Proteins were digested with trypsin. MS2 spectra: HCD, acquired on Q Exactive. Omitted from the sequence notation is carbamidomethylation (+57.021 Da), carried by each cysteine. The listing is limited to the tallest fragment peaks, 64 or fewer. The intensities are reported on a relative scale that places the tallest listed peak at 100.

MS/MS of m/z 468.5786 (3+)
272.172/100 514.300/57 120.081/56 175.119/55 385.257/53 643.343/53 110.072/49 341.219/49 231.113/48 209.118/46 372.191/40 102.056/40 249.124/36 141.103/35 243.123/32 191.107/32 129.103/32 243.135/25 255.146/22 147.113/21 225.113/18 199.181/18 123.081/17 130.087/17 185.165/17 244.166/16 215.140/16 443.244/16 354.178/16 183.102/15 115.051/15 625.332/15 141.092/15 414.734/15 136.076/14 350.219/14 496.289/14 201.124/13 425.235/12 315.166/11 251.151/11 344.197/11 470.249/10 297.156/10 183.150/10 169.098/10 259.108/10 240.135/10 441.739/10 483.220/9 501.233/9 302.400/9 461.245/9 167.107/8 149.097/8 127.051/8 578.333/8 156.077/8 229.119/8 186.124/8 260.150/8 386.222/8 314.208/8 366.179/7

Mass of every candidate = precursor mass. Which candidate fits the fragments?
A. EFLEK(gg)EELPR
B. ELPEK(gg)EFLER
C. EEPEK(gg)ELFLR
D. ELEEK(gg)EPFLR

A.

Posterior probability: 99%
Labelled peaks: a1 = 102.056 | immonium F = 120.081 | y1 = 175.119 | internal-LE-28 = 215.140 | internal-LE = 243.135 | a2 = 249.124 | y2-17 = 255.146 | b2-18 = 259.108 | y2 = 272.172 | b3-18 = 372.191 | y3 = 385.257 | y6^2 = 443.244 | y4-18 = 496.289 | b4-18 = 501.233 | y4 = 514.300 | y5-18 = 625.332 | y5 = 643.343